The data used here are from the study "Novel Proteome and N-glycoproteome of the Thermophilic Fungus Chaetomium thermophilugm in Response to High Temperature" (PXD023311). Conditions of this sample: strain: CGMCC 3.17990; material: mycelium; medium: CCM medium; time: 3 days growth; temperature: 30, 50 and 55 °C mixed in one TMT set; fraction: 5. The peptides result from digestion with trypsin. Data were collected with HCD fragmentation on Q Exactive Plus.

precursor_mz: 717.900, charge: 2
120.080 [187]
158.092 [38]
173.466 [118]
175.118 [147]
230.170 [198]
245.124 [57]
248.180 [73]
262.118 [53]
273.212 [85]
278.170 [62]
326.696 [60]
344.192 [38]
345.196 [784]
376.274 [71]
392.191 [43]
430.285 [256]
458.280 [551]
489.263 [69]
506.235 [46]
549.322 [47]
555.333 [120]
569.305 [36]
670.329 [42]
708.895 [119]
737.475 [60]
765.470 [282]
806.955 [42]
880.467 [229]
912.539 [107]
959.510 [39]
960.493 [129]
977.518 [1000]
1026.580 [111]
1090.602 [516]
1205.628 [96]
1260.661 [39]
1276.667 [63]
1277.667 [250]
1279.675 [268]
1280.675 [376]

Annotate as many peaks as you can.
  120.08 immonium F
  158.09 y1-NH3
  175.12 y1
  230.17 tag ion
  245.12 y2-NH3
  262.12 internal FN
  345.20 b1
  392.19 y3-NH3
  430.29 a2
  458.28 b2
  489.26 y8++
  506.24 y4-NH3
  555.33 b3
  569.31 internal PPLFN
  670.33 y5
  708.90 parent-H2O++
  737.48 a5
  765.47 b5
  880.47 y7
  912.54 b6
  959.51 y8-H2O
  960.49 y8-NH3
  977.52 y8
  1026.58 b7
  1090.60 y9

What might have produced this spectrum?
- [TMT6plex]-DLPPLFNFSR (confidence 0.99)

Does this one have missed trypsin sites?
No missed sites.